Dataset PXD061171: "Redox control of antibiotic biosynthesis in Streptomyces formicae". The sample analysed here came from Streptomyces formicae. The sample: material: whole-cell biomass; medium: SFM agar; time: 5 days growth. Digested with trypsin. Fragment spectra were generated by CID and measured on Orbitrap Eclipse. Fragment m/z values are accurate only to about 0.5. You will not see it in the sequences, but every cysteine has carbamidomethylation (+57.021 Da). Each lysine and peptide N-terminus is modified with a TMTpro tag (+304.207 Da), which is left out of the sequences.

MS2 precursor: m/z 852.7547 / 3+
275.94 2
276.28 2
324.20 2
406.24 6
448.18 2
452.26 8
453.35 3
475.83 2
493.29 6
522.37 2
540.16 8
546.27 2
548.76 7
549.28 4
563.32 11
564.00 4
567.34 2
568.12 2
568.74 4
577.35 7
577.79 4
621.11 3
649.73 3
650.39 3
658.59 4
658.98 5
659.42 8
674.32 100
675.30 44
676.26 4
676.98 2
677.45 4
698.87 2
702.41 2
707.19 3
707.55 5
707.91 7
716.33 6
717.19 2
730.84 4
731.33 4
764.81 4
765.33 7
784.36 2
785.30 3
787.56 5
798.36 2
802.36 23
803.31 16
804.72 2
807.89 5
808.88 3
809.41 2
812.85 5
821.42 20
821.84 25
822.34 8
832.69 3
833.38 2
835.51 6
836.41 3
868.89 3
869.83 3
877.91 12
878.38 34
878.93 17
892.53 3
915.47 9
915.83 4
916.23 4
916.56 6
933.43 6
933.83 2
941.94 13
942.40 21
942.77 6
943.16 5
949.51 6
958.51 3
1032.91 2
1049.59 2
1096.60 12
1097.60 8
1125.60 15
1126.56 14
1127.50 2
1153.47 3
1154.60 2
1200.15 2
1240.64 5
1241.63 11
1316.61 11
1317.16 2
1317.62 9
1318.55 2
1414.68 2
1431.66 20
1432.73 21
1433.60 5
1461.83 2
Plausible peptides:
1. TSPSGTGGFGYDPILQPEGDTR | almost certain
Modified residues: only the fixed ones | Calculated mass: 2555.2465 Da | Bonds covered: 16 of 21 | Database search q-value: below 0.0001 | From protein: dITP/XTP pyrophosphatase (KY5_3039c, A0A291Q987) | Order not fixed by the main ion series: P3-S4, G5-T6, P13-I14, G19-D20, T21-R22
Peaks accounted for:
| m/z | ion |
|---|---|
| 276.28 | y(2) |
| 448.18 | y(4) |
| 577.35 | y(5) |
| 674.32 | y(6) |
| 802.36 | y(7) |
| 915.47 | y(8) |
| 1125.60 | y(10) |
| 563.32 | y(10)++ |
| 1240.64 | y(11) |
| 702.41 | y(12)++ |
| 730.84 | y(13)++ |
| 406.24 | b(1) |
| 493.29 | b(2) |
| 677.45 | b(4) |
| 835.51 | b(6) |
| 892.53 | b(7) |
| 949.51 | b(8) |
| 1096.60 | b(9) |
| 1316.61 | b(11) |
| 1431.66 | b(12) |
| 821.84 | b(14)++ |
| 878.38 | b(15)++ |
| 942.40 | b(16)++ |
| 785.30 | y(7)-NH3 |
| 675.30 | y(6) M+1 |
| 836.41 | b(6) M+1 |
| 1097.60 | b(9) M+1 |
| 1432.73 | b(12) M+1 |